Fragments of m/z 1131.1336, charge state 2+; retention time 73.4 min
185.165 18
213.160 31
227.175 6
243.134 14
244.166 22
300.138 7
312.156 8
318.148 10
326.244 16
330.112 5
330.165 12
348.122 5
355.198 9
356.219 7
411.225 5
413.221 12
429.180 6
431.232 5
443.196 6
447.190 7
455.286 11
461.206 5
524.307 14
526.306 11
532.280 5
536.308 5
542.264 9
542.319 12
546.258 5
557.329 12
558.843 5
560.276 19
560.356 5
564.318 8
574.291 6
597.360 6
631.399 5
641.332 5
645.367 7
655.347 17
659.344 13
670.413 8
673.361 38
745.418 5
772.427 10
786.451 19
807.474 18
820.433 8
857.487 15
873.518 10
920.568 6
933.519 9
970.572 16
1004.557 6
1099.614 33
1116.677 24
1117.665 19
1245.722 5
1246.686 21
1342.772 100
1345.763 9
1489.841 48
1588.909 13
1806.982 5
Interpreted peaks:
| m/z | ion |
|---|---|
| 244.17 | y2+ +PK |
| 557.33 | y5+ +AIE |
| 670.41 | y6+ +I |
| 807.47 | y7+ +H |
| 1116.68 | y10+ +PVI |
| 558.84 | y10++ |
| 1245.72 | y11+ +E |
| 1342.77 | y12+ +P |
| 1489.84 | y13+ +F |
| 745.42 | y13++ |
| 1588.91 | y14+ +V |
| 1806.98 | y16+ +SM |
| 213.16 | b2+ +VI |
| 326.24 | b3+ +L |
| 455.29 | b4+ +E |
| 542.32 | b5+ +S |
| 673.36 | b6+ +M |
| 772.43 | b7+ +V |
| 355.20 | y3-H2O+ |
| 786.45 | y14-NH3++ |
| 524.31 | b5-H2O+ |
| 655.35 | b6-H2O+ |
| 185.17 | a2+ |
| 645.37 | a6+ |
| 227.18 | internal-IL |
| 243.13 | internal-LE |
| 300.14 | internal-SMV-H2O |
| 312.16 | internal-LES-H2O |
| 318.15 | internal-SMV |
| 330.11 | internal-ESM-H2O |
| 330.17 | internal-LES |
| 348.12 | internal-ESM |
| 356.22 | internal-ILE |
| 411.23 | internal-AIEP |
| 447.19 | internal-ESMV |
| 461.21 | internal-LESM |
| 536.31 | internal-PEPVI |
| 560.36 | internal-PVIHI |
Peptide candidates:
  VILESMVFPEPVIHIAIEPK [99%]
PTMs: none
Elemental formula: C107H173N23O28S
Calculated monoisotopic mass: 2260.2541 Da
Mass error: -0.6 ppm
Share of listed intensity explained: 68%
Cleavages seen: 13 of 19
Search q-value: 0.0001
Protein match: Elongation factor G (fusA, A0A857DG05)
Taxon: Dehalobacter restrictus
Order taken from the database: V1-I2, P11-I13, A16-E18, P19-K20

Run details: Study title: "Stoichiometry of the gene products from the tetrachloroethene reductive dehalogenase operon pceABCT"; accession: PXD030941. The sample under study is from Dehalobacter restrictus. Digestion was done with trypsin. Setup: Orbitrap Exploris 480, HCD.